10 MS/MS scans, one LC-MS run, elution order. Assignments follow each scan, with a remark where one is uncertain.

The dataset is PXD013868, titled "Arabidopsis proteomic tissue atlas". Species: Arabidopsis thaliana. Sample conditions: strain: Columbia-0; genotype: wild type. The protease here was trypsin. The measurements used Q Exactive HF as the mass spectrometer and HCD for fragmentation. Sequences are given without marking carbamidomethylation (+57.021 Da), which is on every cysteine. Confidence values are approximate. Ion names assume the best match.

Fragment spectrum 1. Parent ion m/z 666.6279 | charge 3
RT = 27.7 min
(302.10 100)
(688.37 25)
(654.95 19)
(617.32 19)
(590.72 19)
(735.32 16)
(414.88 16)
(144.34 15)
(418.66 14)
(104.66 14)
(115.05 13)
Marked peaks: 688.37 is y6, 617.32 is y5, 590.72 is b10^2, 418.66 is b7^2
First choice: HHTEDTDENTQAAEIER picked at isotope +2
Probability: 90%
Next best: none
Elemental formula: C79H122N26O35
Explained intensity: 28%
Stretches of unproven order: H1-D7, E8-T10, A13-R17

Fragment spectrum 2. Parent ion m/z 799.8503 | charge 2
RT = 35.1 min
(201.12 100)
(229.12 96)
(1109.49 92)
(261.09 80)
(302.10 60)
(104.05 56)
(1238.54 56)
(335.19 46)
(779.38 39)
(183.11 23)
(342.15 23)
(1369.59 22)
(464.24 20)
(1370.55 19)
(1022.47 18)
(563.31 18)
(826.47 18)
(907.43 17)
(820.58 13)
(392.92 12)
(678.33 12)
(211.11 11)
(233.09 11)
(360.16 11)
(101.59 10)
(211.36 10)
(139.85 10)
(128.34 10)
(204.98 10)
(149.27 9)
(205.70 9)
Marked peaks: 201.12 is a2, 229.12 is b2, 1109.49 is y10, 261.09 is internal-ME, 104.05 is imm(M), 1238.54 is y11, 335.19 is y3, 779.38 is y7, 342.15 is b3-H2O, 1369.59 is y12, 464.24 is y4, 1022.47 is y9, 563.31 is y5, 907.43 is y8, 678.33 is y6, 211.11 is b2-H2O, 233.09 is internal-ME-CO, 360.16 is b3
First choice: EVMESDQTDVESTK picked at isotope +1
Probability: 99%
Next best: none
Elemental formula: C63H104N16O30S
Explained intensity: 77%
Stretches of unproven order: E1-V2, S12-K14

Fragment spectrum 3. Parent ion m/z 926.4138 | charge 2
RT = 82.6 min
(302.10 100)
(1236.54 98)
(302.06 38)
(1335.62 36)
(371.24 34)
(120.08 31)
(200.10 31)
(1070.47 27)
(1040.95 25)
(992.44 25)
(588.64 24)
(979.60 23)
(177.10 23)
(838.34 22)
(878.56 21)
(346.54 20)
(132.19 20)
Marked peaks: 1236.54 is y10, 1335.62 is y11, 371.24 is y3, 120.08 is imm(F)
First choice: N(+0.98)GLCAVGFMDDHYPVR
Probability: 55%
Next best: none

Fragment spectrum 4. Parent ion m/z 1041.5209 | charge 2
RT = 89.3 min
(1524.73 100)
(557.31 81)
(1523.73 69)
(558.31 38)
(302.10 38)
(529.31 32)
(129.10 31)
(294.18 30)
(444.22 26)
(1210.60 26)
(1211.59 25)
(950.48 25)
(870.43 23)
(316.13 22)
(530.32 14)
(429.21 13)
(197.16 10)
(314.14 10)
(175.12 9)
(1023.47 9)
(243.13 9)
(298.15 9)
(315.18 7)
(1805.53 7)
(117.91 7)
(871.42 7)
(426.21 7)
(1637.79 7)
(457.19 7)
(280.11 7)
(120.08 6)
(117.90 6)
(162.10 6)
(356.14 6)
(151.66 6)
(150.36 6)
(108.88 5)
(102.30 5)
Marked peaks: 1524.73 is y13 13C, 557.31 is b4, 1523.73 is y13, 529.31 is a4, 129.10 is y1-H2O, 294.18 is y2, 444.22 is b3, 1210.60 is y10, 950.48 is y8, 870.43 is b7, 316.13 is internal-WE, 429.21 is internal-WEI, 314.14 is internal-PSE, 243.13 is internal-EI, 298.15 is b2-NH3, 315.18 is b2, 426.21 is b3-H2O, 457.19 is internal-PEET, 120.08 is imm(F), 356.14 is internal-PEE
First choice: KWEIPSEPYPEETSLFK picked at isotope +2
Probability: 90%
Next best: none
Elemental formula: C98H142N20O30
Explained intensity: 72%
Stretches of unproven order: K1-W2, P5-E7, P8-Y9, P10-L15, F16-K17

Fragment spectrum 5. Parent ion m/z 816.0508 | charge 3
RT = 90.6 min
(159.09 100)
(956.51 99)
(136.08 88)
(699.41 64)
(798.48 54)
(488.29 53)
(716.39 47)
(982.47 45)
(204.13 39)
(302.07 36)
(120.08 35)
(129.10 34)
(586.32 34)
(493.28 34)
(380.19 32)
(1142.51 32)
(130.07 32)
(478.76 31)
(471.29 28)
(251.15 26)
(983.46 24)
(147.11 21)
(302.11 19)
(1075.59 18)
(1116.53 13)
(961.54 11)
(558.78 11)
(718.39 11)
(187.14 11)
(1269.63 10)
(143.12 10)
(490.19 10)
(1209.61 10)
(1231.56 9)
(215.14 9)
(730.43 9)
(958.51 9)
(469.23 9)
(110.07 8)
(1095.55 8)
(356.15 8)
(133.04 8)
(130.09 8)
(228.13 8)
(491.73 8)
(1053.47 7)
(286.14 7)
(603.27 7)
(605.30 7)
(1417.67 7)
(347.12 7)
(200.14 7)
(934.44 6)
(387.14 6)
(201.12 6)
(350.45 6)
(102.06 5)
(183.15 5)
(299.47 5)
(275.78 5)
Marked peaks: 159.09 is imm(W), 956.51 is y8, 136.08 is imm(Y), 488.29 is y4, 129.10 is y1-H2O, 1142.51 is b12, 478.76 is y8^2, 147.11 is y1, 1116.53 is y9, 558.78 is y9^2, 469.23 is internal-PEEL, 356.15 is internal-PEE, 133.04 is imm(C(cam)), 130.09 is y1-NH3, 1053.47 is b11-H2O, 603.27 is b6-NH3, 102.06 is imm(E)
First choice: KVYGGDGGSYSAWCPEELPMLK picked at isotope +2
Probability: 90%
Next best: none
Elemental formula: C109H162N26O34S2
Explained intensity: 41%
Stretches of unproven order: K1-A12, P15-L18, P19-L21

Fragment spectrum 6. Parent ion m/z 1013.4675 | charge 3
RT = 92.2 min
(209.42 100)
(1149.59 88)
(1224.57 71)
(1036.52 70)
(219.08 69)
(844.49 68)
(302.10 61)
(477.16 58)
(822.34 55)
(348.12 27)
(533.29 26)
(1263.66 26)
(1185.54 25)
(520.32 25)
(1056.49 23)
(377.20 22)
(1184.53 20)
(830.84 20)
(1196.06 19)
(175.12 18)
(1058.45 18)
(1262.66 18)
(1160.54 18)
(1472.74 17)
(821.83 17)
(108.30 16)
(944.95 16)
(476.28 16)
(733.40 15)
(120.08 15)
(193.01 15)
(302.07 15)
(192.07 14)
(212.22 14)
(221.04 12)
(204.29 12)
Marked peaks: 1224.57 is y24^2, 219.08 is b2, 477.16 is b4, 348.12 is b3, 533.29 is y5, 377.20 is y3, 1196.06 is y23^2, 1160.54 is y22^2, 1472.74 is y14
First choice: M(+15.99)AEELGATCATEVDASVTHVVAMDVGTEK picked at isotope +1
Probability: 90%
Next best: none
Elemental formula: C124H205N33O49S3
Explained intensity: 29%
Stretches of unproven order: M1-A2, T8-A15, S16-D24, V25-G26, T27-K29

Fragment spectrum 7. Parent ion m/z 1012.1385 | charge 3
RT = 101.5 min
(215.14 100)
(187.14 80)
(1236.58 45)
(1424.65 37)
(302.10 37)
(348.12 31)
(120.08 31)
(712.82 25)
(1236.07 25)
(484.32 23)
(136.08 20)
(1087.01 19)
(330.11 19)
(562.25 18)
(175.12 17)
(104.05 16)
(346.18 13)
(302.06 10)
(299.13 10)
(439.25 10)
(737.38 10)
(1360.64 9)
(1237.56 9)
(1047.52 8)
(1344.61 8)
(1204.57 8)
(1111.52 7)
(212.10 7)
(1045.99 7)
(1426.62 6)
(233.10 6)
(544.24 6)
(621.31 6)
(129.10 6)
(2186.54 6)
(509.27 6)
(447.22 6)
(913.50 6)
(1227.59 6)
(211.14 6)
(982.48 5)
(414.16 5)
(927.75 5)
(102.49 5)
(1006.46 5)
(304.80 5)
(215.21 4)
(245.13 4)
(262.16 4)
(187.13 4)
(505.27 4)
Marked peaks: 215.14 is b2, 187.14 is a2, 1236.58 is y21^2 13C, 1424.65 is y12, 348.12 is internal-MTD, 120.08 is imm(F), 712.82 is y12^2, 1236.07 is y21^2, 136.08 is imm(Y), 1087.01 is y18^2, 330.11 is internal-MTD-H2O, 562.25 is b5, 175.12 is y1, 104.05 is imm(M), 346.18 is b3, 299.13 is internal-PNS, 439.25 is internal-PIID, 1360.64 is y12-CH4SO, 1047.52 is y9-CH4SO, 1111.52 is y9, 212.10 is internal-PN, 233.10 is internal-MT, 544.24 is b5-H2O, 621.31 is y5, 447.22 is b4, 1227.59 is y21-NH3^2, 211.14 is internal-PI, 414.16 is internal-DPNS, 245.13 is internal-LM
First choice: TLMTDPNSPIIDFYPTDFEVDM(+15.99)NGKR picked at isotope +2
Probability: 65%
Next best: TLMTDPN(+0.98)SPIIDFYPTDFEVDM(+15.99)NGKR picked at isotope +1 (confidence 20%)
The extra dalton could be deamidation or an isotope peak.

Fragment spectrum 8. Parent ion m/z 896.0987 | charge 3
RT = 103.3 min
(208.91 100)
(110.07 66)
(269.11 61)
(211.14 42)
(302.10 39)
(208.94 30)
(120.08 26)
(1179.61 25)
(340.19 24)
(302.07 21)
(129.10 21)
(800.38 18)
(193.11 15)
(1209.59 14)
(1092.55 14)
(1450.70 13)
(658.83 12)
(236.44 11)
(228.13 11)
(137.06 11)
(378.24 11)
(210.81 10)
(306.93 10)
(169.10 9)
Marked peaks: 110.07 is imm(H), 269.11 is b2, 120.08 is imm(F), 1179.61 is y10, 1092.55 is y9, 658.83 is y11^2
First choice: HMNESEIINMVAHSSEFENIVVR picked at isotope +1
Probability: 55%
Next best: none

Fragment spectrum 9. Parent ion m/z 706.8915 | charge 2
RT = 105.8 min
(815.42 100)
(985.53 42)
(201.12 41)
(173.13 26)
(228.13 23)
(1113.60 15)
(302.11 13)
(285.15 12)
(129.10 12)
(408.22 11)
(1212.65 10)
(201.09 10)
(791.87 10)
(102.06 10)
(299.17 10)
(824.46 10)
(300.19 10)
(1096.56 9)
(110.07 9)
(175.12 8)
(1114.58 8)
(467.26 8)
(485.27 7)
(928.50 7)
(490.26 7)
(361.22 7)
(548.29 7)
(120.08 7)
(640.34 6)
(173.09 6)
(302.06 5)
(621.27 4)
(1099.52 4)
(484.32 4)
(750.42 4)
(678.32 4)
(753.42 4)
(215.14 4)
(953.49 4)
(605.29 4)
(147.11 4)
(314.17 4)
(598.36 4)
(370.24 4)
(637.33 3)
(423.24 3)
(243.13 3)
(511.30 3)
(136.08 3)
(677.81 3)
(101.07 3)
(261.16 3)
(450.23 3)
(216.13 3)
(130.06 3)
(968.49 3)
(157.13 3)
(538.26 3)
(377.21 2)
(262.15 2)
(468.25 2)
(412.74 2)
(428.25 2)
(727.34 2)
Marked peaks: 815.42 is y7, 985.53 is y9, 201.12 is b2, 173.13 is a2, 228.13 is internal-VQ, 1113.60 is y10, 285.15 is internal-VQG, 408.22 is y7^2, 1212.65 is y11, 102.06 is imm(E), 299.17 is internal-QGL, 300.19 is b3, 1096.56 is y10-NH3, 175.12 is y1, 467.26 is b5-H2O, 485.27 is b5, 928.50 is y8, 490.26 is y4, 361.22 is y3, 548.29 is y10-H2O^2, 605.29 is y5, 598.36 is b6, 101.07 is imm(Q), 968.49 is y9-NH3, 262.15 is y2, 468.25 is b5-NH3, 428.25 is b4
First choice: SIVQGLPIDEVSR
Probability: 99%
Next best: none
Elemental formula: C61H105N17O21
Explained intensity: 68%
Cleavage: one end was not made by the enzyme
Stretches of unproven order: S1-I2, P7-I8

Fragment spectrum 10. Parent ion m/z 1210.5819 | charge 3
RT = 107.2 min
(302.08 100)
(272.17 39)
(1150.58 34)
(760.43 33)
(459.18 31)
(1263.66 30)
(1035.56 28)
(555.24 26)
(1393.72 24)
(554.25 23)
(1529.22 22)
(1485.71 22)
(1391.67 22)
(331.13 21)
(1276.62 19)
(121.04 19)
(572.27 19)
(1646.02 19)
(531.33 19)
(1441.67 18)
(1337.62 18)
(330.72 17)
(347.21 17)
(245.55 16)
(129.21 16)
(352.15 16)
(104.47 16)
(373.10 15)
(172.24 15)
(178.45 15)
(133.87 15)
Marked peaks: 1150.58 is y10, 760.43 is y7, 459.18 is b5, 1263.66 is y11, 1035.56 is y9, 555.24 is b6-NH3, 554.25 is b6-H2O, 331.13 is internal-TND, 572.27 is b6, 531.33 is y5, 1441.67 is b14-H2O, 347.21 is y3
First choice: GATNDISGMEQILETM(+15.99)KDEGVELDFQTQALTAR picked at isotope +2
Probability: 40%
Next best: GATNDISGM(+15.99)EQILETMKDEGVELDFQTQALTAR picked at isotope +2 (confidence 35%); GATNDISGM(+15.99)EQ(+0.98)ILETMKDEGVELDFQTQALTAR picked at isotope +1 (confidence 10%)